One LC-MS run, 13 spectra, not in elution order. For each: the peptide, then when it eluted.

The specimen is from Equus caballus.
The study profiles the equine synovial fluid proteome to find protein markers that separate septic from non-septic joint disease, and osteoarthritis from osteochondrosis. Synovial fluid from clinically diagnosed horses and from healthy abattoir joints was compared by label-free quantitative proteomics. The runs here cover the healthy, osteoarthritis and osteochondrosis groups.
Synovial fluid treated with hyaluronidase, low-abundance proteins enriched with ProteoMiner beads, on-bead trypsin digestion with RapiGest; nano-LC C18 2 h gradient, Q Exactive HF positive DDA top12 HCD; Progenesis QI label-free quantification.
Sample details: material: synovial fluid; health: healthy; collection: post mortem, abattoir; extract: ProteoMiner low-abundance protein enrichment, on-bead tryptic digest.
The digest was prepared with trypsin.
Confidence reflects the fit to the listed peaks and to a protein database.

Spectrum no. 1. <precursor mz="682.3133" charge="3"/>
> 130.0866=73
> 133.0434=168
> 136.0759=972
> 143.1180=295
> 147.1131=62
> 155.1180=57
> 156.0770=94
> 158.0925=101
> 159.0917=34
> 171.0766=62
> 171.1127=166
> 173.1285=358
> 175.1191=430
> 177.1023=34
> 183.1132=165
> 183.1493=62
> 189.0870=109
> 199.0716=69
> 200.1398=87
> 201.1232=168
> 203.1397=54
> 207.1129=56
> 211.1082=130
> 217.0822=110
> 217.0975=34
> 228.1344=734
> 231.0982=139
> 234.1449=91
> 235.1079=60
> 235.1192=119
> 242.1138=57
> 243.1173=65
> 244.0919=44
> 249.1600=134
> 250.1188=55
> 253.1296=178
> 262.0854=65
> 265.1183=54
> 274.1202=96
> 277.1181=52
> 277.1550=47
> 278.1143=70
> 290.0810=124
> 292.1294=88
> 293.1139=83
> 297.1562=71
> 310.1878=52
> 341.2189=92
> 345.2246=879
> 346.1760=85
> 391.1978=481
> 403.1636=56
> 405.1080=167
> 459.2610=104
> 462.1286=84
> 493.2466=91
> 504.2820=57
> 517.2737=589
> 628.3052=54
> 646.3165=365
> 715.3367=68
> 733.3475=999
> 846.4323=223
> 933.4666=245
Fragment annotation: 175.1191: y1 +R | 345.2246: y3 +GI | 517.2737: y5 +GD | 646.3165: y6 +E | 733.3475: y7 +S | 846.4323: y8 +L | 933.4666: y9 +S | 228.1344: b2 +LN | 391.1978: b3 +Y | 504.2820: b4 +I | 158.0925: y1-NH3 | 628.3052: y6-H2O | 715.3367: y7-H2O | 211.1082: b2-NH3 | 200.1398: a2 | 143.1180: GI-CO internal | 171.1127: GI internal | 173.1285: SL-CO internal | 183.1132: SL-H2O internal | 189.0870: SE-CO internal | 199.0716: SE-H2O internal | 201.1232: SL internal | 207.1129: FS-CO internal | 217.0822: SE internal | 217.0975: FS-H2O internal | 235.1079: FS internal | 249.1600: YI-CO internal | 250.1188: NY-CO internal | 262.0854: C(+57.02)E-CO internal | 274.1202: IC(+57.02) internal | 277.1550: YI internal | 278.1143: NY internal | 290.0810: C(+57.02)E internal | 292.1294: GFS internal | 403.1636: IC(+57.02)E internal | 405.1080: C(+57.02)ED internal | 462.1286: C(+57.02)EDG internal | 133.0434: immonium C(cam) | 136.0759: immonium Y
Assignment: LNYIC(+57.02)EDGFSLSEGDGIR (confident)
tR = 52.4 min

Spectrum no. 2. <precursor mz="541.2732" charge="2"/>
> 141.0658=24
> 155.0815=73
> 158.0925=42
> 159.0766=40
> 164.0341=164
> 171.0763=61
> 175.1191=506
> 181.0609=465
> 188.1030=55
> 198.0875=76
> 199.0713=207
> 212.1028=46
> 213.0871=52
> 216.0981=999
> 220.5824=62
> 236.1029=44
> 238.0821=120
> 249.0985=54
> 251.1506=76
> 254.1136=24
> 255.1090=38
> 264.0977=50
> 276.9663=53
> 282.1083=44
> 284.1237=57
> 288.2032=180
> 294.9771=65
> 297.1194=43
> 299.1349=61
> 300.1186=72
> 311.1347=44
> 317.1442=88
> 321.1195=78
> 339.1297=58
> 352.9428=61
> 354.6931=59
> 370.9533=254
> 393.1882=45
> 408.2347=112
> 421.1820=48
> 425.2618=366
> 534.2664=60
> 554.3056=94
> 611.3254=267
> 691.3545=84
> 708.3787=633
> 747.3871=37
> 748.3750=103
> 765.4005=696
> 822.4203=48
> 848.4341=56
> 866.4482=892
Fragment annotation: 175.1191: y1 +R | 288.2032: y2 +L | 425.2618: y3 +H | 554.3056: y4 +E | 611.3254: y5 +G | 708.3787: y6 +P | 354.6931: y6^2+ | 765.4005: y7 +G | 866.4482: y8 +T | 216.0981: b2 +SQ | 317.1442: b3 +T | 158.0925: y1-NH3 | 408.2347: y3-NH3 | 691.3545: y6-NH3 | 747.3871: y7-H2O | 748.3750: y7-NH3 | 848.4341: y8-H2O | 198.0875: b2-H2O | 199.0713: b2-NH3 | 299.1349: b3-H2O | 300.1186: b3-NH3 | 188.1030: a2 | 141.0658: TG-H2O internal | 155.0815: GP internal | 159.0766: TG internal | 212.1028: GPG internal | 251.1506: HL internal | 284.1237: PGE internal | 421.1820: PGEH internal | 534.2664: PGEHL internal
Assignment: SQTGPGEHLR (confident)
tR = 15.0 min

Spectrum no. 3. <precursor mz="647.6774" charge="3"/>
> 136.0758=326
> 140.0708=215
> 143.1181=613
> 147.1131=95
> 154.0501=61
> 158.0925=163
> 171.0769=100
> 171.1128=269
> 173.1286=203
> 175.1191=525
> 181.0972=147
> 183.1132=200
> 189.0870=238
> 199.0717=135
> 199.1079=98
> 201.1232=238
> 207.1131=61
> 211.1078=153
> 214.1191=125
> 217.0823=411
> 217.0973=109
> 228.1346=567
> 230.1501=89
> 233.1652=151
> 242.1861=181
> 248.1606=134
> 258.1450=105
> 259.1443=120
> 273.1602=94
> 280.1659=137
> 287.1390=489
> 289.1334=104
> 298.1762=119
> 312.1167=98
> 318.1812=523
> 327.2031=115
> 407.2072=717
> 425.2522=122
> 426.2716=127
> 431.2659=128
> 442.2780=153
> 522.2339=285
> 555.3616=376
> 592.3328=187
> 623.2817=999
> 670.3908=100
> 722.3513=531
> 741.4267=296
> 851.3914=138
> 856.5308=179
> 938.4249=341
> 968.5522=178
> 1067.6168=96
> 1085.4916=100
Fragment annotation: 175.1191: y1 +R | 407.2072: y3 +TM | 522.2339: y4 +D | 623.2817: y5 +T | 722.3513: y6 +V | 851.3914: y7 +E | 938.4249: y8 +S | 1085.4916: y9 +F | 171.1128: b2 +GL | 318.1812: b3 +F | 431.2659: b4 +I | 856.5308: b8 | 158.0925: y1-NH3 | 289.1334: y2-NH3 | 143.1181: a2 | 173.1286: TV-CO internal | 181.0972: PT-H2O internal | 183.1132: TV-H2O internal | 189.0870: SE-CO internal | 199.0717: SE-H2O internal | 199.1079: PT internal | 201.1232: TV internal | 217.0823: SE internal | 242.1861: IK internal | 280.1659: PTV-H2O internal | 298.1762: PTV internal | 426.2716: KPTV internal
Assignment: GLFIKPTVFSEVTDTMR (confident)
Likely interfering peptide: LNVNIADLPGLR (2+, m/z 647.88): 228.1346: b2 | 327.2031: b3 | 442.2780: y4 | 555.3616: y5 | 670.3908: y6 | 741.4267: y7 | 968.5522: y9 | 1067.6168: y10
tR = 53.6 min

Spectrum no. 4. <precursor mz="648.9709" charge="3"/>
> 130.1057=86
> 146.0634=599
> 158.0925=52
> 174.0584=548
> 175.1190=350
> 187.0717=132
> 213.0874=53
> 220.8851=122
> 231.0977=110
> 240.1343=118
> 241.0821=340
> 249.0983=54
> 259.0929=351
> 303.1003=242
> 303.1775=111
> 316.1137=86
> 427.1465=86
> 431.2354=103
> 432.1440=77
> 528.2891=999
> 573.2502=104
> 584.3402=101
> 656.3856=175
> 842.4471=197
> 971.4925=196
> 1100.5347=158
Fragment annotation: 175.1190: y1 +R | 303.1775: y3 +GA | 431.2354: y4 +Q | 528.2891: y5 +P | 656.3856: y6 +K | 842.4471: y8 +GE | 971.4925: y9 +E | 1100.5347: y10 +E | 174.0584: b1 +(+42.01)-M | 303.1003: b2 +E | 432.1440: b3 +E | 158.0925: y1-NH3 | 146.0634: a1 | 187.0717: EG internal | 231.0977: EE-CO internal | 241.0821: EE-H2O internal | 259.0929: EE internal | 316.1137: EEG internal
Assignment: (+42.01)-MEEEGVKEEGEKPQGAR (confident)
tR = 23.4 min

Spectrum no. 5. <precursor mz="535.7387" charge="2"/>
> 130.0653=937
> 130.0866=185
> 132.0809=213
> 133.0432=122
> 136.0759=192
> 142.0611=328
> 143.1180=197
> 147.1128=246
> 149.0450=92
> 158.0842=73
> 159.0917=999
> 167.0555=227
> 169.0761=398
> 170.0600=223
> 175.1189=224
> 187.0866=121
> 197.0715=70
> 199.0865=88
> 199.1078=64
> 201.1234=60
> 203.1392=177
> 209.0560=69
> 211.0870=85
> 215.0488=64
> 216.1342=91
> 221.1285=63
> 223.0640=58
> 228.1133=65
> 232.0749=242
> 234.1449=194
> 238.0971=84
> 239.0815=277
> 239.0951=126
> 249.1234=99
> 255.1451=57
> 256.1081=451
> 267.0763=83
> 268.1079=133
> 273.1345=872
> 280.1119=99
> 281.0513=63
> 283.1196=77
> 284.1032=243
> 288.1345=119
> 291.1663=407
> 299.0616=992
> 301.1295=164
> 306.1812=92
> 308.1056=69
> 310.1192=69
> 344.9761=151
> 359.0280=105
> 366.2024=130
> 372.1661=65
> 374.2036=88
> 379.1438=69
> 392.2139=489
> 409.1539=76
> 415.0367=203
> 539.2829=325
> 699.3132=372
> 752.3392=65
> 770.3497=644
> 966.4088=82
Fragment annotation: 147.1128: y1 +K | 234.1449: y2 +S | 291.1663: y3 +G | 392.2139: y4 +T | 539.2829: y5 +F | 699.3132: y6 +C(+57.02) | 770.3497: y7 +A | 301.1295: b2 +NW | 372.1661: b3 +A | 130.0866: y1-NH3 | 216.1342: y2-H2O | 374.2036: y4-H2O | 752.3392: y7-H2O | 283.1196: b2-H2O | 284.1032: b2-NH3 | 273.1345: a2 | 221.1285: FT-CO internal | 232.0749: AC(+57.02) internal | 249.1234: FT internal | 280.1119: C(+57.02)F-CO internal | 308.1056: C(+57.02)F internal | 379.1438: AC(+57.02)F internal | 409.1539: C(+57.02)FT internal | 133.0432: immonium C(cam) | 159.0917: immonium W
Assignment: NWAC(+57.02)FTGSK (confident)
tR = 34.2 min

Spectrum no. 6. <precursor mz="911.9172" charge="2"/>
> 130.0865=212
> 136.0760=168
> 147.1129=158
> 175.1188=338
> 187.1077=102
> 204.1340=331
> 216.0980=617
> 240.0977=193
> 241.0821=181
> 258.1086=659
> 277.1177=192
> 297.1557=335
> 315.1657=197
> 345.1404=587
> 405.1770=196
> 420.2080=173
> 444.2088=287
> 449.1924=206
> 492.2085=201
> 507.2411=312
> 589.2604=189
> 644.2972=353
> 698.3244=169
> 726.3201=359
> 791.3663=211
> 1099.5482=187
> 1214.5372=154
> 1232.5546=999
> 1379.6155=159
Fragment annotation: 147.1129: y1 +K | 204.1340: y2 +G | 420.2080: y4 +SE | 507.2411: y5 +S | 644.2972: y6 +H | 791.3663: y7 +F | 1232.5546: y11 | 1379.6155: y12 +F | 187.1077: b2 +VS | 315.1657: b3 +Q | 444.2088: b4 +E | 130.0865: y1-NH3 | 1214.5372: y11-H2O | 297.1557: b3-H2O | 216.0980: SQ internal | 240.0977: QE-H2O internal | 258.1086: QE internal | 277.1177: EF internal | 345.1404: SQE internal | 405.1770: QEF internal | 492.2085: SQEF internal | 589.2604: PSQEF internal | 726.3201: PSQEFH internal
Assignment: VSQEFPSQEFHSSEGK (confident)
tR = 27.9 min

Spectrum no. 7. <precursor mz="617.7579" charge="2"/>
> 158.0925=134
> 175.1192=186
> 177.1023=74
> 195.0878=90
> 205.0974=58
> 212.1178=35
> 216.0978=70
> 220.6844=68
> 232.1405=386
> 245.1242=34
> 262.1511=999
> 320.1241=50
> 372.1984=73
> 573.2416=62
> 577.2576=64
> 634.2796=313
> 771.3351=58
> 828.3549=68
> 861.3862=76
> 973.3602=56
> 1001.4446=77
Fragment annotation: 175.1192: y1 +R | 262.1511: y2 +S | 577.2576: y5 +AED | 634.2796: y6 +G | 771.3351: y7 +H | 828.3549: y8 +G | 205.0974: b2 +FG | 320.1241: b3 +D | 973.3602: b10 | 158.0925: y1-NH3 | 245.1242: y2-NH3 | 177.1023: a2 | 195.0878: GH internal
Assignment: FGDSGHGAEDSR (confident)
tR = 14.0 min

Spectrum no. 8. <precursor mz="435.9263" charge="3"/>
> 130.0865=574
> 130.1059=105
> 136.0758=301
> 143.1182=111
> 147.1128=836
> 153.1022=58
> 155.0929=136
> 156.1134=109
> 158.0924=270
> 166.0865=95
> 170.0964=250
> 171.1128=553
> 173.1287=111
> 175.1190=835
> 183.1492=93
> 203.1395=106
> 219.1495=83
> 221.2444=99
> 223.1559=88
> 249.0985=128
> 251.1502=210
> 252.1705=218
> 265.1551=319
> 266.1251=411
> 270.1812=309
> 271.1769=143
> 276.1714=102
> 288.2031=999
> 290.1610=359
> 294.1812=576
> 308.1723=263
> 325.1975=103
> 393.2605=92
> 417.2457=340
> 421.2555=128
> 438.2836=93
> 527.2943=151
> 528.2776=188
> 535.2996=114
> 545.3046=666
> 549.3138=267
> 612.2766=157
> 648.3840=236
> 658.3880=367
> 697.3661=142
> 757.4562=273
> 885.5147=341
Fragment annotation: 175.1190: y1 +R | 288.2031: y2 +L | 417.2457: y3 +E | 545.3046: y4 +Q | 658.3880: y5 +L | 757.4562: y6 +V | 885.5147: y7 +Q | 171.1128: b2 +LG | 421.2555: b4 +LH | 549.3138: b5 +Q | 648.3840: b6 +V | 158.0924: y1-NH3 | 271.1769: y2-NH3 | 527.2943: y4-H2O | 528.2776: y4-NH3 | 153.1022: b2-H2O | 143.1182: a2 | 393.2605: a4 | 223.1559: LH-CO internal | 251.1502: LH internal | 266.1251: HQ internal | 308.1723: GLH internal
Assignment: LGLHQVLQELR (confident)
tR = 43.5 min

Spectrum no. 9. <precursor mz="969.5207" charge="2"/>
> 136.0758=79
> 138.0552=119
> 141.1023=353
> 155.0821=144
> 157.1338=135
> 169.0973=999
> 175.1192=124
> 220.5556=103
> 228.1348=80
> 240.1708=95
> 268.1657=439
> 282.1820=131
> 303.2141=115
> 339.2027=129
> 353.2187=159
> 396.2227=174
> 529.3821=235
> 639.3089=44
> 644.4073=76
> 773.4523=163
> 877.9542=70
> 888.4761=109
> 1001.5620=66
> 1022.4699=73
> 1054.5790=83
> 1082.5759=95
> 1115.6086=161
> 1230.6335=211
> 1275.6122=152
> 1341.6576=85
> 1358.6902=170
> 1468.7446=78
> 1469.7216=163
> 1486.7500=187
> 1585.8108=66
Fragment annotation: 303.2141: y2 +RK | 529.3821: y4 +LI | 644.4073: y5 +D | 773.4523: y6 +E | 888.4761: y7 +D | 1001.5620: y8 +L | 1115.6086: y9 +N | 1230.6335: y10 +D | 1358.6902: y11 +Q | 1486.7500: y12 +Q | 1585.8108: y13 +V | 282.1820: b3 +ALP | 353.2187: b4 +A | 1341.6576: y11-NH3 | 1468.7446: y12-H2O | 1469.7216: y12-NH3 | 157.1338: a2 | 141.1023: PA-CO internal | 169.0973: PA internal | 228.1348: VQ internal | 268.1657: PAV internal | 396.2227: PAVQ internal | 639.3089: PAVQQD internal
Assignment: ALPAVQQDNLDEDLIRK (probable)
tR = 40.1 min

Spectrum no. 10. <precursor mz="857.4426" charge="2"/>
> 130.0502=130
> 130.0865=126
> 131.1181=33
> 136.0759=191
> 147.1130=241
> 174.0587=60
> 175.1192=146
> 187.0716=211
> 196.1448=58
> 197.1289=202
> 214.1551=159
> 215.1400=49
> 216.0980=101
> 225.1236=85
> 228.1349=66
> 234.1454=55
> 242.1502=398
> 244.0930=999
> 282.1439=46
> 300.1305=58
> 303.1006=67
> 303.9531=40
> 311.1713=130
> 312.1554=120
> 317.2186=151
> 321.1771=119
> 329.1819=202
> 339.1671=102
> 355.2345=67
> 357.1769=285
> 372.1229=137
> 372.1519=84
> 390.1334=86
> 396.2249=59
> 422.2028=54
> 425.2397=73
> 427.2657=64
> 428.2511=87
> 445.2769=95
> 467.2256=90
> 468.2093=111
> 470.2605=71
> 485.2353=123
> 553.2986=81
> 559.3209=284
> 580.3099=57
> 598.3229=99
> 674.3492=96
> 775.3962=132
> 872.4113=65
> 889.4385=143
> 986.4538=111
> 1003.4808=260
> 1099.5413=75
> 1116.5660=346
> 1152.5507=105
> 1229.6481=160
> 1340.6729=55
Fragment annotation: 147.1130: y1 +K | 317.2186: y3 +GI | 445.2769: y4 +Q | 559.3209: y5 +N | 674.3492: y6 +D | 775.3962: y7 +T | 889.4385: y8 +N | 1003.4808: y9 +N | 1116.5660: y10 +L | 1229.6481: y11 +I | 244.0930: b3 +GGE | 357.1769: b4 +I | 485.2353: b5 +Q | 598.3229: b6 +I | 130.0865: y1-NH3 | 427.2657: y4-H2O | 428.2511: y4-NH3 | 872.4113: y8-NH3 | 986.4538: y9-NH3 | 1099.5413: y10-NH3 | 1340.6729: y12-NH3 | 339.1671: b4-H2O | 467.2256: b5-H2O | 468.2093: b5-NH3 | 580.3099: b6-H2O | 216.0980: a3 | 329.1819: a4 | 187.0716: GE internal | 214.1551: IQ-CO internal | 228.1349: LN internal | 242.1502: IQ internal | 300.1305: NQG internal | 355.2345: IQI internal
Assignment: GGEIQILNNTDNQGIK (confident)
tR = 38.5 min

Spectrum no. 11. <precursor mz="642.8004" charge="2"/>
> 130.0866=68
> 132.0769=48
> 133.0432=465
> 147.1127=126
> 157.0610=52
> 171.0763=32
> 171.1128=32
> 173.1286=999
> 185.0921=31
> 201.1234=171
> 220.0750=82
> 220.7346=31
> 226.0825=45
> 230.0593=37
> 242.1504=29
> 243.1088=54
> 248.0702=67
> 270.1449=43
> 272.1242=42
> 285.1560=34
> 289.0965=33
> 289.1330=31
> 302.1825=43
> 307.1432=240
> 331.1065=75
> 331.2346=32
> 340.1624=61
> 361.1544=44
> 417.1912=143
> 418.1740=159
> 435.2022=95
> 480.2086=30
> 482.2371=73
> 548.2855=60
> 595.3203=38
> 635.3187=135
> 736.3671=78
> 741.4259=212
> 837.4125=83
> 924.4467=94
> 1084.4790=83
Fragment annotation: 147.1127: y1 +K | 307.1432: y2 +C(+57.02) | 435.2022: y3 +Q | 548.2855: y4 +I | 635.3187: y5 +S | 736.3671: y6 +T | 837.4125: y7 +T | 924.4467: y8 +S | 1084.4790: y9 +C(+57.02) | 201.1234: b2 +SI | 361.1544: b3 +C(+57.02) | 130.0866: y1-NH3 | 289.1330: y2-H2O | 417.1912: y3-H2O | 418.1740: y3-NH3 | 173.1286: a2 | 220.0750: C(+57.02)S-CO internal | 230.0593: C(+57.02)S-H2O internal | 242.1504: IQ internal | 248.0702: C(+57.02)S internal | 289.0965: QC(+57.02) internal | 133.0432: immonium C(cam)
Assignment: SIC(+57.02)STTSIQC(+57.02)K (confident)
tR = 22.8 min

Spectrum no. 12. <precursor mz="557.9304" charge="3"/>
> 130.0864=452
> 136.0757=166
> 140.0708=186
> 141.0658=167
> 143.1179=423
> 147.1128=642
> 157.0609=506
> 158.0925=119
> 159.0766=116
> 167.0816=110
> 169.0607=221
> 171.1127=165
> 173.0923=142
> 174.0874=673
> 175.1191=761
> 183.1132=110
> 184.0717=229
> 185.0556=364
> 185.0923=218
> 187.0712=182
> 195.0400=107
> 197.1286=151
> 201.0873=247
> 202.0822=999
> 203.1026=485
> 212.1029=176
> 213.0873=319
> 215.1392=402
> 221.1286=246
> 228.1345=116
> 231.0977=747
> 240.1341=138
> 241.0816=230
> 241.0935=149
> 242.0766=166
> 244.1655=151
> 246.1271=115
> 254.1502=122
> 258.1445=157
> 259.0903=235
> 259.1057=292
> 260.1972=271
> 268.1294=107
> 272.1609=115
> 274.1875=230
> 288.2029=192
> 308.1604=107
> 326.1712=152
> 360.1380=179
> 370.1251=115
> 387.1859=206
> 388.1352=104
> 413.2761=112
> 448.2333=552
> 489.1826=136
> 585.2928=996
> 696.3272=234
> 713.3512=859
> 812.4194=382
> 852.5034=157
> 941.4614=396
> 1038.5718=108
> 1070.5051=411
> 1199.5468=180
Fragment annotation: 175.1191: y1 +R | 288.2029: y2 +I | 448.2333: y3 +C(+57.02) | 585.2928: y4 +H | 713.3512: y5 +Q | 812.4194: y6 +V | 941.4614: y7 +E | 1070.5051: y8 +E | 1199.5468: y9 +E | 202.0822: b2 +NS | 259.1057: b3 +G | 158.0925: y1-NH3 | 696.3272: y5-NH3 | 184.0717: b2-H2O | 185.0556: b2-NH3 | 241.0935: b3-H2O | 242.0766: b3-NH3 | 174.0874: a2 | 143.1179: GL-CO internal | 171.1127: GL internal | 197.1286: LT-H2O internal | 203.1026: TE-CO internal | 213.0873: TE-H2O internal | 215.1392: LT internal | 228.1345: VQ internal | 231.0977: TE internal | 240.1341: SGL-H2O internal | 241.0816: EE-H2O internal | 254.1502: GLT-H2O internal | 258.1445: SGL internal | 259.0903: EE internal | 272.1609: GLT internal | 360.1380: TEE internal | 370.1251: EEE-H2O internal | 388.1352: EEE internal | 489.1826: TEEE internal
Assignment: NSGLTEEEVQHC(+57.02)IR (confident)
tR = 27.8 min

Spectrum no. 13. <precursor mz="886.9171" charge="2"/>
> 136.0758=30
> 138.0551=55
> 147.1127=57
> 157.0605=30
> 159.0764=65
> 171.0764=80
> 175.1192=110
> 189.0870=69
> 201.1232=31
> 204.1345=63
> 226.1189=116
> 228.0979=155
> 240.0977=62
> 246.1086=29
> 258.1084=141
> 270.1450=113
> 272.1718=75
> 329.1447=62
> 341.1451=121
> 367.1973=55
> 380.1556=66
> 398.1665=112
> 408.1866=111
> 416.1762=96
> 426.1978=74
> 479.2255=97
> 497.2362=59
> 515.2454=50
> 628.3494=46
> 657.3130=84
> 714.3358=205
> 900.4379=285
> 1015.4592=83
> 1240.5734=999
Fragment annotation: 175.1192: y1 +R | 272.1718: y2 +P | 657.3130: y5 +PQC(+57.02) | 714.3358: y6 +G | 900.4379: y8 +SV | 1015.4592: y9 +D | 1240.5734: y11 +PQ | 189.0870: b2 +TS | 171.0764: b2-H2O | 258.1084: b3-H2O | 329.1447: b4-H2O | 416.1762: b5-H2O | 515.2454: b6-H2O | 159.0764: SA internal | 226.1189: PQ internal | 228.0979: SSA-H2O internal | 246.1086: SSA internal | 341.1451: PQD internal
Assignment: TSSASVPQDSVGPQC(+57.02)PR (confident)
tR = 26.1 min